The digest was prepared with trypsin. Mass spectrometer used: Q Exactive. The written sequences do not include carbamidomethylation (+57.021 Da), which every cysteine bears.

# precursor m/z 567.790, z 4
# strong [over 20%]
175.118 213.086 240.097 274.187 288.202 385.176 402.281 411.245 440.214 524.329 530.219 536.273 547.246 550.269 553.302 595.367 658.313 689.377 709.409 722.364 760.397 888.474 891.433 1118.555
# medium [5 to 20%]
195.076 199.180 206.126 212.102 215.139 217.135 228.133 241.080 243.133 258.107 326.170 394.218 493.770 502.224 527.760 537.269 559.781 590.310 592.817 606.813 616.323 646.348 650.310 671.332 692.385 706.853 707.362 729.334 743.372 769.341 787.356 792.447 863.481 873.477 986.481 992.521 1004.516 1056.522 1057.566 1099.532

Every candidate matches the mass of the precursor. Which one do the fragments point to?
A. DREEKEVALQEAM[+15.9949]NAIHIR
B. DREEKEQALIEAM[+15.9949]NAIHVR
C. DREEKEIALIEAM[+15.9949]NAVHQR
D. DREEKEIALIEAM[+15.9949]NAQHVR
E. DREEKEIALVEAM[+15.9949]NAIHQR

The peptide is DREEKEQALIEAM[+15.9949]NAIHVR (B). b and y ion matches: 5 for A, 16 for B, 4 for C, 7 for D and 4 for E.

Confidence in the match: near certain
Assignments:
- 175.12: y1
- 206.13: y3^2+
- 215.14: internal-IE-CO
- 240.10: internal-EQ-H2O
- 243.13: internal-IE
- 258.11: internal-EQ
- 274.19: y2
- 385.18: b6-H2O^2+
- 394.22: y3-NH3
- 411.25: y3
- 502.22: a4
- 524.33: y4
- 530.22: b4
- 550.27: b9^2+
- 595.37: y5
- 606.81: b10^2+
- 658.31: b5
- 671.33: b11^2+
- 692.39: y6-NH3
- 706.85: b12^2+
- 709.41: y6
- 769.34: b6-H2O
- 787.36: b6
- 792.45: y7-CH4SO
- 863.48: y8-CH4SO
- 992.52: y9-CH4SO
- 1056.52: y9
- 1099.53: b9